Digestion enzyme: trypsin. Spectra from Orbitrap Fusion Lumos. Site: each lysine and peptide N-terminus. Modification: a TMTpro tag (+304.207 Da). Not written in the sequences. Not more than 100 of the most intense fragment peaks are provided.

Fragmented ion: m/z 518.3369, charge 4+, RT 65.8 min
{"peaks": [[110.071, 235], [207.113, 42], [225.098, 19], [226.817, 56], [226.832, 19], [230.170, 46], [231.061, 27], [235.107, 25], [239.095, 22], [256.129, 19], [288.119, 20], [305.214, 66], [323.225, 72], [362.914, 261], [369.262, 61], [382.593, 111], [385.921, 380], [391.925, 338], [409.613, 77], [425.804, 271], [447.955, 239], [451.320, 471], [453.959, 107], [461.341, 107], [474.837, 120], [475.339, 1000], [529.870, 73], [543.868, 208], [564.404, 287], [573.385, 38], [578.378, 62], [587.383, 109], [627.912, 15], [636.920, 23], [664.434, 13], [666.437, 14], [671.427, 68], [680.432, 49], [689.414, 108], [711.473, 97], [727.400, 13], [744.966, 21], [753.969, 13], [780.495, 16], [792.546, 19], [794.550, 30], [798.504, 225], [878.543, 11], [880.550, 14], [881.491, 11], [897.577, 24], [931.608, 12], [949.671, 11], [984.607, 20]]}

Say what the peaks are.
immonium H at 110.071, internal SF-CO at 207.113, internal HS at 225.098, internal SF at 235.107, tag ion at 305.214, b4(3+) at 362.914, b1(2+) at 369.262, b5(3+) at 391.925, b2(2+) at 425.804, y1 at 451.320, b7(3+) at 453.959, b3(2+) at 475.339, b4(2+) at 543.868, y2 at 564.404, b5-H2O(2+) at 578.378, b5(2+) at 587.383, b6-H2O(2+) at 627.912, b6(2+) at 636.920, b7-H2O(2+) at 671.427, b7(2+) at 680.432, y3 at 711.473, b8-H2O(2+) at 744.966, b8(2+) at 753.969, y4-H2O at 780.495, y4 at 798.504, y5-NH3 at 880.550, y5 at 897.577, b3 at 949.671, y6 at 984.607

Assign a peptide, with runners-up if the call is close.
KLVHSVSFLK (confident)